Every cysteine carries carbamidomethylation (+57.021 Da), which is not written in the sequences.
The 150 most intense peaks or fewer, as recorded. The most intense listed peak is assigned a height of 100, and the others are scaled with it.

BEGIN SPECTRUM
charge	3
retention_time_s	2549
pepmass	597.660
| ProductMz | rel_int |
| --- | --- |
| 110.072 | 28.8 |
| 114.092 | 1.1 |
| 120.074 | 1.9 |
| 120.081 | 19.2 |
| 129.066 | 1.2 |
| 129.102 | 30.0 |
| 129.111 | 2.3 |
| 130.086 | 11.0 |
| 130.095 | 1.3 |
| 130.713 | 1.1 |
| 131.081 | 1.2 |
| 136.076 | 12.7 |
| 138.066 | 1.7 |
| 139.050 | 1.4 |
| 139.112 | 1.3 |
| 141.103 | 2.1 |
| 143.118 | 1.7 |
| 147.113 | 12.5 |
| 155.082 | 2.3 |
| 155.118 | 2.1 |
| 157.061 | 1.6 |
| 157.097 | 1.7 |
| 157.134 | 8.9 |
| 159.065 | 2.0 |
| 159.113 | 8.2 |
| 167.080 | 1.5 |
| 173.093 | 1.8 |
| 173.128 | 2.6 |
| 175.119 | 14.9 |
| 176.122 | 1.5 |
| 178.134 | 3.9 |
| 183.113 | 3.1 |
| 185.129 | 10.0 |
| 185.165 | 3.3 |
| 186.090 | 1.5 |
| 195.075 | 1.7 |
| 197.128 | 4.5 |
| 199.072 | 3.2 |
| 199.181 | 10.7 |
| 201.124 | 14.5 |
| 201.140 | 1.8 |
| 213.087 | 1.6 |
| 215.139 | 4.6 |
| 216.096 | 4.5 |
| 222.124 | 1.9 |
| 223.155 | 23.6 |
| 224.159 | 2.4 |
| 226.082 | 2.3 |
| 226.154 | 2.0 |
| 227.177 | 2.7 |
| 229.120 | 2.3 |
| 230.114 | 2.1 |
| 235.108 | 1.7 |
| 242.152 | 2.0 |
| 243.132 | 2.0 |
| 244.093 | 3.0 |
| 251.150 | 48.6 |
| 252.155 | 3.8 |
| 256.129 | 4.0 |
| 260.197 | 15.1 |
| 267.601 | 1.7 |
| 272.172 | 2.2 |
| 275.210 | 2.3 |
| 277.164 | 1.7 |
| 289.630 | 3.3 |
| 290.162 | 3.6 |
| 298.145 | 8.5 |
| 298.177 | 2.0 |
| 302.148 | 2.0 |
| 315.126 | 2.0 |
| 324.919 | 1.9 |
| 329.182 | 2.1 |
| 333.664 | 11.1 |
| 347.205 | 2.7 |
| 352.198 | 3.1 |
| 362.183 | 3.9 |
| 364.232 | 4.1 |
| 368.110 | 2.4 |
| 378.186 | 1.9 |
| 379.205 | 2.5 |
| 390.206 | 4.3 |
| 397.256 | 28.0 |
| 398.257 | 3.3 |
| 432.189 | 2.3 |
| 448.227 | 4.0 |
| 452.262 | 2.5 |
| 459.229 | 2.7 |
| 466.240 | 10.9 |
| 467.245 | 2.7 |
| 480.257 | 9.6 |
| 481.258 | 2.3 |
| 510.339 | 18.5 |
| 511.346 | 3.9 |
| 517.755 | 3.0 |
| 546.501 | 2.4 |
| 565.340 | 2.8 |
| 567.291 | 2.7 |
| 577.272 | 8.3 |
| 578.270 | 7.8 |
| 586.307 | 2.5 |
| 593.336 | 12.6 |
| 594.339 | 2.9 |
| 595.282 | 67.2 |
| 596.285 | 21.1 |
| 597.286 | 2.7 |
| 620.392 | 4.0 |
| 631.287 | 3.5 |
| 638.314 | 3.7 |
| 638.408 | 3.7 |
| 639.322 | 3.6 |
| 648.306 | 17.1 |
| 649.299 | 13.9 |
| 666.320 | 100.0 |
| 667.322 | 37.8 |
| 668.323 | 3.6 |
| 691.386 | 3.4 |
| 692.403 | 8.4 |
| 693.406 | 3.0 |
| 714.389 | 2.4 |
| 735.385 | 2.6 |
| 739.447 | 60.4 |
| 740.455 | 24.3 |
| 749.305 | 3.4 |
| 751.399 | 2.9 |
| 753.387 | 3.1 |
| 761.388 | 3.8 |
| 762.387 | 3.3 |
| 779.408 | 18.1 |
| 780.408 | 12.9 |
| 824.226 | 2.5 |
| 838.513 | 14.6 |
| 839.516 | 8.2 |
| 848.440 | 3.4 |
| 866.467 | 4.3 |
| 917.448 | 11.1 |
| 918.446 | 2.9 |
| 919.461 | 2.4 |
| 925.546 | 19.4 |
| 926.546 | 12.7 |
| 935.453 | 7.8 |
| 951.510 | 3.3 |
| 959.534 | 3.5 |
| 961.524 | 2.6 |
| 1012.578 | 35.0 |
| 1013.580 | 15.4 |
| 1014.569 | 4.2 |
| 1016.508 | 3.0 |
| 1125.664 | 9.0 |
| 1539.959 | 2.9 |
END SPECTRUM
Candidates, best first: {"HLTNEALSSVTQLHLK": "90%"}
Chemical formula: C78H131N23O25
Intensity explained: 75%
Backbone bonds with an ion: 13 of 15
Source protein: Leucine-rich repeat-containing protein 42 (LRRC42, Q9Y546)
Organism: Homo sapiens
Observed mass: 1789.958 Da
Order not fixed by the main ion series: H1-L2, T11-Q12
Peak assignments:
147.113 y(1)
260.197 y(2)
397.256 y(3)
510.339 y(4)
739.447 y(6)
838.513 y(7)
925.546 y(8)
1012.578 y(9)
1125.664 y(10)
251.150 b(2)
352.198 b(3)
466.240 b(4)
595.282 b(5)
298.145 b(5)²⁺
666.320 b(6)
333.664 b(6)²⁺
779.408 b(7)
390.206 b(7)²⁺
129.102 y(1)-H2O
130.086 y(1)-NH3
448.227 b(4)-H2O
577.272 b(5)-H2O
289.630 b(5)-NH3²⁺
648.306 b(6)-H2O
649.299 b(6)-NH3
761.388 b(7)-H2O
935.453 b(9)-H2O
223.155 a(2)
567.291 a(5)
157.134 internal AL-CO
173.128 internal LS-CO
183.113 internal LS-H2O
185.129 internal AL
197.128 internal LT-H2O
201.124 internal LS
215.139 internal LT
216.096 internal TN
226.082 internal NE-H2O
230.114 internal TQ
242.152 internal QL
244.093 internal NE
329.182 internal LTN
364.232 internal LHL
480.257 internal TQLH
110.072 imm(H)
224.159 a(2) isotope
252.155 b(2) isotope
398.257 y(3) isotope
467.245 b(4) isotope
481.258 internal TQLH isotope
511.346 y(4) isotope
596.285 b(5) isotope
597.286 b(5) 2nd isotope
667.322 b(6) isotope
668.323 b(6) 2nd isotope
740.455 y(6) isotope
762.387 b(7)-H2O isotope
780.408 b(7) isotope
839.516 y(7) isotope
926.546 y(8) isotope
1013.580 y(9) isotope

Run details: Taxonomy: Homo sapiens. Fragmentation method: HCD.